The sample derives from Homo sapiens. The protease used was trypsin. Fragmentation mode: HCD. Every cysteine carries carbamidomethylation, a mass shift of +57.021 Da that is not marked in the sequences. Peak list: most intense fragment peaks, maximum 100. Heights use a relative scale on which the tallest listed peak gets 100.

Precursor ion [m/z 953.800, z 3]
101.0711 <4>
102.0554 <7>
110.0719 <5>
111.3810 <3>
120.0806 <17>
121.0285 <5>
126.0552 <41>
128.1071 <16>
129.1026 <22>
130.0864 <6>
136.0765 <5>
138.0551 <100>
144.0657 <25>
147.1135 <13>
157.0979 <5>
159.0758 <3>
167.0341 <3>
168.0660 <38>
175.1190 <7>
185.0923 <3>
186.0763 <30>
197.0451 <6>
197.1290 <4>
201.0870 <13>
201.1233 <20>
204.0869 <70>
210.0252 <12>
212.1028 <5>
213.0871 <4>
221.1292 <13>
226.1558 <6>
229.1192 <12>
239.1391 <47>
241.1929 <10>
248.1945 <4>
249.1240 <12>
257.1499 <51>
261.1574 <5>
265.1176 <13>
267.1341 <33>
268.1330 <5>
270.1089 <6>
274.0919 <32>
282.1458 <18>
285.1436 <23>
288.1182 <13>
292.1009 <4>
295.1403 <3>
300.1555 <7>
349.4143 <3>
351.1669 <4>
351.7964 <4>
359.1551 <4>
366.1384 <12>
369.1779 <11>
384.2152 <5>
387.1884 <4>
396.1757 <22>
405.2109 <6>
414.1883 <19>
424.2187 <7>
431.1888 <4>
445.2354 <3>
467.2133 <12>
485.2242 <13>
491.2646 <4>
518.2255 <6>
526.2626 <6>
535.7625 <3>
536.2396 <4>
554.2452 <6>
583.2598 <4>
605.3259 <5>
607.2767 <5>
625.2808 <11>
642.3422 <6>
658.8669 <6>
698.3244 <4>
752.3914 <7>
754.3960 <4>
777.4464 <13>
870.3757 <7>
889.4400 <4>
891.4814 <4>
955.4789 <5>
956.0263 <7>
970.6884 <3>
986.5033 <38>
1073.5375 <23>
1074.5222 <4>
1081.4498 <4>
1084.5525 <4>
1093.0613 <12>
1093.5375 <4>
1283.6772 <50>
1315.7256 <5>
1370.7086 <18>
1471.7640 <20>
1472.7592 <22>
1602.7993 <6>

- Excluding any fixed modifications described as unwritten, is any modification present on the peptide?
  Yes. Modification entry: acetylation on the N-terminus.

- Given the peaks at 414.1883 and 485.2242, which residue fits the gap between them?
  Gap of 71.0359 observed, consistent with residue mass 71.0371 for alanine (A).

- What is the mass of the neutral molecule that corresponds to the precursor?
  Subtract 1.00728 from the m/z and multiply the result by 3: 2858.378 Da.

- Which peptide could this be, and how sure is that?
  #1 [+42.0106]-EIEASAEVSPTTMTSPISPHFTVTER: near certain

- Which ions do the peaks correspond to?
  * 257.15 = a2
* 1283.68 = y11
* 986.50 = y8
* 267.13 = b2-H2O
* 144.07 = a1
* 285.14 = b2
* 1073.54 = y9
* 396.18 = b3-H2O
* 1472.76 = y13 isotope
* 1471.76 = y13
* 414.19 = b3
* 1370.71 = y12
* 282.15 = int(AEV-H2O)
* 120.08 = imm(F)
* 288.12 = int(EAS)
* 485.22 = b4
* 467.21 = b4-H2O
* 625.28 = b6-H2O
* 175.12 = y1
* 102.06 = imm(E)
* 752.39 = y6
* 300.16 = int(AEV)
* 405.21 = y3
* 642.34 = y11++
* 270.11 = int(EAS-H2O)
* 1602.80 = y14
* 554.25 = b5-H2O
* 110.07 = imm(H)
* 605.33 = y5
* 387.19 = int(SAEV)
* 359.16 = int(EASA)
* 445.24 = y7++

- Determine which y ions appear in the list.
  y1, y3, y5, y6, y7, y8, y9, y11, y12, y13 and y14.

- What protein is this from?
  Acrosin-binding protein (ACRBP, Q8NEB7), residues 137 to 162.